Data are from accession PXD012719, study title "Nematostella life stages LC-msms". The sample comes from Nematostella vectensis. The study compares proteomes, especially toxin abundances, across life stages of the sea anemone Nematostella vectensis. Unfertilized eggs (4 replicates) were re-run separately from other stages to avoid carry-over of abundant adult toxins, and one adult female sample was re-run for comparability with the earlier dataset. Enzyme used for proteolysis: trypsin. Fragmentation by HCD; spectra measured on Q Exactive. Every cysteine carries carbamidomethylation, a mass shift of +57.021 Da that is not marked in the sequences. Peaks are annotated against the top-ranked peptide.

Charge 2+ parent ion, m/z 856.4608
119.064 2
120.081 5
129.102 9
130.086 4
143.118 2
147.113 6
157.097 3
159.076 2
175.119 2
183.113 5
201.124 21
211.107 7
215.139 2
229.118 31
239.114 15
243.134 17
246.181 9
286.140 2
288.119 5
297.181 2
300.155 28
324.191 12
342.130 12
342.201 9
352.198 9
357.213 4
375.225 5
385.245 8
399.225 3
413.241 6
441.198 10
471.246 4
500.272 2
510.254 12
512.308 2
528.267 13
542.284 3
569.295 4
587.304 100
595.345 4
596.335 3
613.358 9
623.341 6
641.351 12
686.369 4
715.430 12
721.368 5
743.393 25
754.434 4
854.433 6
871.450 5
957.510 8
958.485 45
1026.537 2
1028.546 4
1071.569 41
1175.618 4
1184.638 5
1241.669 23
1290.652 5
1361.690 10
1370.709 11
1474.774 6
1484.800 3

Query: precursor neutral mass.
It is 1710.907 Da, since (m/z − 1.00728) × 2 gives that value.

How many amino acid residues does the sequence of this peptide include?
Its length is 16 residues.

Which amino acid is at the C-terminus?
Lysine [K].

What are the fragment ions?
{"147.113": "y(1)", "246.181": "y(2)", "375.225": "y(3)", "587.304": "y(5)", "686.369": "y(6)", "743.393": "y(7)", "871.450": "y(8)", "958.485": "y(9)", "1071.569": "y(10)", "1241.669": "y(12)", "1370.709": "y(13)", "229.118": "b(2)", "342.201": "b(3)", "471.246": "b(4)", "528.267": "b(5)", "641.351": "b(6)", "754.434": "b(7)", "1026.537": "b(10)", "129.102": "y(1)-H2O", "130.086": "y(1)-NH3", "357.213": "y(3)-H2O", "569.295": "y(5)-H2O", "854.433": "y(8)-NH3", "211.107": "b(2)-H2O", "324.191": "b(3)-H2O", "510.254": "b(5)-H2O", "623.341": "b(6)-H2O", "201.124": "a(2)", "500.272": "a(5)", "613.358": "a(6)", "157.097": "internal-GV", "215.139": "internal-LE-CO", "243.134": "internal-LE", "300.155": "internal-LEG", "342.130": "internal-PDE", "399.225": "internal-VLEG", "413.241": "internal-LEGI", "441.198": "internal-VPDE"}

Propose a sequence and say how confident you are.
EVLEGIISQGVPDEVK [99%]

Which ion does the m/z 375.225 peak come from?
The peak at m/z 375.225 is y(3): the last 3 residues (EVK), charge 1+.

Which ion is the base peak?
m/z 587.304 is labelled y(5), which refers to the last 5 residues (PDEVK), charge 1+.

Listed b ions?
b2, b3, b4, b5, b6, b7 and b10.

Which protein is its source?
Urocanate hydratase (NEMVEDRAFT_v1g239590, A7RNH9), residues 470 to 485.